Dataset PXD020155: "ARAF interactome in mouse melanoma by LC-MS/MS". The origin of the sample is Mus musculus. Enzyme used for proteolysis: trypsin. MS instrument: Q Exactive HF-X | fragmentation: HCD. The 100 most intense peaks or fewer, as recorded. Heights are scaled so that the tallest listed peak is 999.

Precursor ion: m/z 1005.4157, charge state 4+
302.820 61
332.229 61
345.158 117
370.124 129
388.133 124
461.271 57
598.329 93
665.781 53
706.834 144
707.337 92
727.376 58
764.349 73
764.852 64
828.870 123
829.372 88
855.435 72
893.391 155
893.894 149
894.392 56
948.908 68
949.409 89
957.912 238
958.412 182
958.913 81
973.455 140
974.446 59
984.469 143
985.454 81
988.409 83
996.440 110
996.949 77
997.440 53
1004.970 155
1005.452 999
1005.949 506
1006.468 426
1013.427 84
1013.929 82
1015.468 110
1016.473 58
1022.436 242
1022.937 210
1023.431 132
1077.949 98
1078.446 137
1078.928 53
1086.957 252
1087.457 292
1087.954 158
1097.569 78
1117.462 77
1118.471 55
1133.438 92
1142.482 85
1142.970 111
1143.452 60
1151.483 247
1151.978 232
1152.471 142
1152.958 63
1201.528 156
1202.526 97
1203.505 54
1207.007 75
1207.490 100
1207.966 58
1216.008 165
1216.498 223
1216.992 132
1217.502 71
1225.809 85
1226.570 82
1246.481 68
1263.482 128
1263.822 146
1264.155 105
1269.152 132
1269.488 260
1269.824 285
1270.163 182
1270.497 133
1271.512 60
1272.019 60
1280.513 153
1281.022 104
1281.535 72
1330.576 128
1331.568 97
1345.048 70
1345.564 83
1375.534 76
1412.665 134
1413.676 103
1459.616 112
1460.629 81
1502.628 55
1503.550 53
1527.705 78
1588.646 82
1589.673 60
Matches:
  NVMYLHQEGEEEEEEEEEEEDGEEIEQEHEGKK (near certain, 99%)
PTMs: none
Formula: C164H244N42O74S
Monoisotopic mass: 4017.6342 Da
Explained intensity: 56%
Bonds covered: 22 of 32
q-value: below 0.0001
From protein: SPRY domain containing 3 (Spryd3, E9Q9B3)
Order not fixed by the main ion series: N1-M3, Y4-L5, H6-E8, G9-E10, G22-E24, G31-K33
Identified fragments: {"1087.457": "y18++ iso1", "1086.957": "y18++", "1151.483": "y19++", "1022.436": "y17++", "957.912": "y16++", "1151.978": "y19++ iso1", "1022.937": "y17++ iso1", "958.412": "y16++ iso1", "1216.008": "y20++", "1087.954": "y18++ iso2", "1201.528": "b10+", "893.391": "y15++", "1280.513": "y21++", "893.894": "y15++ iso1", "706.834": "y12++", "984.469": "y8+", "1152.471": "y19++ iso2", "1078.446": "y18-H2O++ iso1", "1412.665": "y12+", "1023.431": "y17++ iso2", "370.124": "EEE-H2O internal", "1330.576": "b11+", "388.133": "EEE internal", "828.870": "y14++", "345.158": "b3+", "1459.616": "b12+", "1142.970": "y19-NH3++", "1015.468": "b8+", "1281.022": "y21++ iso1", "1413.676": "y12+ iso1", "1207.490": "y20-NH3++", "1077.949": "y18-H2O++", "1202.526": "b10+ iso1", "598.329": "y5+", "707.337": "y12++ iso1", "1133.438": "y28+++", "949.409": "y16-NH3++", "829.372": "y14++ iso1", "1142.482": "y19-H2O++", "1013.427": "y17-H2O++", "988.409": "b16++", "1588.646": "b13+", "1013.929": "y17-H2O++ iso1", "958.913": "y16++ iso2", "1460.629": "b12+ iso1", "1097.569": "y9+", "1527.705": "y13+", "1207.007": "y20-H2O++", "764.349": "y13++", "855.435": "y7+", "1345.048": "y22++", "948.908": "y16-H2O++", "1246.481": "b20++", "764.852": "y13++ iso1", "332.229": "y3+", "727.376": "y6+", "1016.473": "b8+ iso1", "461.271": "y4+", "894.392": "y15++ iso2", "665.781": "b11++"}